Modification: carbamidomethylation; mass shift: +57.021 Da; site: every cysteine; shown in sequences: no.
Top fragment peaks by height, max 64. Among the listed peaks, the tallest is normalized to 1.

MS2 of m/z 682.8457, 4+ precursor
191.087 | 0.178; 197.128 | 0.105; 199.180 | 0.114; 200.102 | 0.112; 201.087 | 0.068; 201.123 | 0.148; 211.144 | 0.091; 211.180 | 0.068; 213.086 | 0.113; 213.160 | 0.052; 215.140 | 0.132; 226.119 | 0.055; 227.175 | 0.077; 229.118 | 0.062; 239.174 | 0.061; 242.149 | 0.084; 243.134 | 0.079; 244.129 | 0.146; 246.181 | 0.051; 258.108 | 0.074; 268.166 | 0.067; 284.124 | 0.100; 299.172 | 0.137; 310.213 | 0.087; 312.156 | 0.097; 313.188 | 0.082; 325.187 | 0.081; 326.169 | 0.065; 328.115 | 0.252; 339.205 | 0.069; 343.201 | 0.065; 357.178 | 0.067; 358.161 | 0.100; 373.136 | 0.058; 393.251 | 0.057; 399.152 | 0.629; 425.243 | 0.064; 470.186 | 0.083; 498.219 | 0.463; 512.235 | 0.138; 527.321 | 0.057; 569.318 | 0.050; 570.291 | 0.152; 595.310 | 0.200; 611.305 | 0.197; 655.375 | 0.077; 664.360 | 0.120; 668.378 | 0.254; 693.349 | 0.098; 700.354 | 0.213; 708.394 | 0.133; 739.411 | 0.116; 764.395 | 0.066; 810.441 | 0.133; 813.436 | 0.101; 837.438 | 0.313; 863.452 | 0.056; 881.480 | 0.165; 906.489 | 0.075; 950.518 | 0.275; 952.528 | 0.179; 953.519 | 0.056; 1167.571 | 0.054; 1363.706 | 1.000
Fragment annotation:
246.18  y2 +VK
393.25  y3 +F
197.13  y3^2+
595.31  y5 +SD
708.39  y6 +L
837.44  y7 +E
950.52  y8 +I
215.14  b2 +LT
343.20  b3 +Q
700.35  b6 +DEL
813.44  b7 +L
325.19  b3-H2O
326.17  b3-NH3
313.19  internal LAQ
358.16  internal DEL
373.14  internal QDE
Sequence: LTQDELLAQFEEM(ox)TLIELSDFVK, 0.90
Molecular formula: C122H194N26O42S | Calculated monoisotopic mass: 2727.3565 Da | Precursor error: -1.0 ppm | Share of listed intensity explained: 23% | Bonds covered: 10 of 22 | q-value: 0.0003 | Protein: Large ribosomal subunit protein bL12 (rplL, A0ABY3Z4W8) | Residues: 4-26 | Protein's organism: Streptomyces rimosus | Order not fixed by the main ion series: L1-T2, D4-L6, A8-L15, S19-D20, V22-K23

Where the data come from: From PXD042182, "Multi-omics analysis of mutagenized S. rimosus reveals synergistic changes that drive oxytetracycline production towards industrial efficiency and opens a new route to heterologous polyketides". The sample was obtained from Streptomyces rimosus subsp. rimosus. Conditions of this sample: material: cells. Enzyme used for proteolysis: trypsin. MS used: Q Exactive HF. Processing: isotope clusters collapsed and converted to charge 1; other peaks left as measured.